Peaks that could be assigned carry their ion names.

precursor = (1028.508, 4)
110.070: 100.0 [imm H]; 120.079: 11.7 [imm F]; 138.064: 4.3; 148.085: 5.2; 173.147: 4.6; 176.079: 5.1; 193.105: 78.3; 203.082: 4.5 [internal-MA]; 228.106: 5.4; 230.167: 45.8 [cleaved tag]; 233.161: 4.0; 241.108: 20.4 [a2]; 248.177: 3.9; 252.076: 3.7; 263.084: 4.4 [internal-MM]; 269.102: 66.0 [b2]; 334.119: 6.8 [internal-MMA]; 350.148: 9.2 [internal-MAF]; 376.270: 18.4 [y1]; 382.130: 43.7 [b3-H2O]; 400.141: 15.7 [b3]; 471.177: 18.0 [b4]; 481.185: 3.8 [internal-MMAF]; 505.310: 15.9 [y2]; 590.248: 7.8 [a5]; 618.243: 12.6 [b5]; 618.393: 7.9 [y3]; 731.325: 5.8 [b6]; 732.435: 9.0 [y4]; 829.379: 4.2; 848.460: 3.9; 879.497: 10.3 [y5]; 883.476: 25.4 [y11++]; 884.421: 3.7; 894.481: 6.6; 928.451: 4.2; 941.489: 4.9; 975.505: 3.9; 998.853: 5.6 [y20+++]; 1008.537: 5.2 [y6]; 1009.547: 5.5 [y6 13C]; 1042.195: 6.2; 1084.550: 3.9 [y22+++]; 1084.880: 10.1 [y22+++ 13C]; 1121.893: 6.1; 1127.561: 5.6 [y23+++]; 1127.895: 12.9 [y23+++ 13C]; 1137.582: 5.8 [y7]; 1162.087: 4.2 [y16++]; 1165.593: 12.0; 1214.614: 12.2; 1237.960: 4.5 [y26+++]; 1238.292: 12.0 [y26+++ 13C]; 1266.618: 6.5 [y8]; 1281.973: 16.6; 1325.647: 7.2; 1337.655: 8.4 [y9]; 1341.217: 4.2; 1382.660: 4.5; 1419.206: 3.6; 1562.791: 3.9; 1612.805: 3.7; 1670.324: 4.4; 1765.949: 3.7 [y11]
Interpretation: HMMAFIEQEANEK(tmt)AEEIDAK(tmt)AEEEFNIEK(tmt) (very high)
Elemental formula: C171[13C]12H287N40[15N]3O59S2
Theoretical neutral mass: 4110.0534 Da
Explained intensity: 71%
Bond coverage: 18 of 28

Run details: Organism of origin: Mus musculus. The study tests whether sitagliptin, an antidiabetic drug, reduces L-dopa-induced dyskinesia in a mouse model of Parkinson's disease made by unilateral 6-OHDA lesion. Lesioned mice received L-dopa with vehicle or with sitagliptin for 11 days, and striatal proteomes were compared by TMT 11-plex labelling with high-pH fractionation. Sample conditions: run type: fraction series; material: striatum; mixed conditions: vehicle + L-dopa and sitagliptin + L-dopa; fraction: fraction 09. The enzyme used for digestion was trypsin. Acquisition details: instrument Orbitrap Exploris 240, fragmentation HCD.